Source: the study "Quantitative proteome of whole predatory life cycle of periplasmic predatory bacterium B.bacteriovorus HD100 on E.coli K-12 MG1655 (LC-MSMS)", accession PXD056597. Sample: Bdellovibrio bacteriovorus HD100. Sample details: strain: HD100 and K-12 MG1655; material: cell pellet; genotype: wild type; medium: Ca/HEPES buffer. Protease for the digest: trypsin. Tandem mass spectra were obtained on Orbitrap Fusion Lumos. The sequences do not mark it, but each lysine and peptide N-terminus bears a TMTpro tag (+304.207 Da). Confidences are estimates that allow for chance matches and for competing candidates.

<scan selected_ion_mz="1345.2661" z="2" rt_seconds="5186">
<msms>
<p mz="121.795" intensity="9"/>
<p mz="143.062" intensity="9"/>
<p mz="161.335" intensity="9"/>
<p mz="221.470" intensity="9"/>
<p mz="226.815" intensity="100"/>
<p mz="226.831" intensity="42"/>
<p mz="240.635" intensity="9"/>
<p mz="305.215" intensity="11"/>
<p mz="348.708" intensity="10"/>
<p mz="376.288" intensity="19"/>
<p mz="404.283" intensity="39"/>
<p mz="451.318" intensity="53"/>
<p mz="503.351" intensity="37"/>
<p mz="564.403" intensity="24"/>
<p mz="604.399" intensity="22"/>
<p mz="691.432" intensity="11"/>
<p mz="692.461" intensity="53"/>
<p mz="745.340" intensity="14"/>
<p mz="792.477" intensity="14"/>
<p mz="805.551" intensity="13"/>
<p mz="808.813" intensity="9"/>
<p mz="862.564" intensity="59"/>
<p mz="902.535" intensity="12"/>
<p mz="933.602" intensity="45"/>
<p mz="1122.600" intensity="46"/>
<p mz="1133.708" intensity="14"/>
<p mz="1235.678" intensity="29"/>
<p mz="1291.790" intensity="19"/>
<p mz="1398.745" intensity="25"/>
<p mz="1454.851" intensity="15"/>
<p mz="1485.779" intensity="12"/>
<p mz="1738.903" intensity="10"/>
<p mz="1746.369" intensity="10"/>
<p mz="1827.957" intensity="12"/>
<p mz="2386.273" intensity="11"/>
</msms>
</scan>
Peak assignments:
y1 +K	451.318
y2 +L	564.403
y4 +GA	692.461
y5 +I	805.551
y6 +G	862.564
y7 +A	933.602
y9 +TV	1133.708
y11 +SA	1291.790
y12 +Y	1454.851
b1 +V	404.283
b2 +V	503.351
b3 +T	604.399
b4 +S	691.432
b5 +T	792.477
b8 +QSD	1122.600
b9 +I	1235.678
b10 +Y	1398.745
b11 +S	1485.779
b15	1827.957
b6-H2O	902.535
b14-H2O	1738.903
a1	376.288
whole tag	305.215
Match: VVTSTQSDIYSATVAGIGALK
Confidence in the match: 50%
Alternatives: VVTSTQSDLYSATVAGIGALK - 50%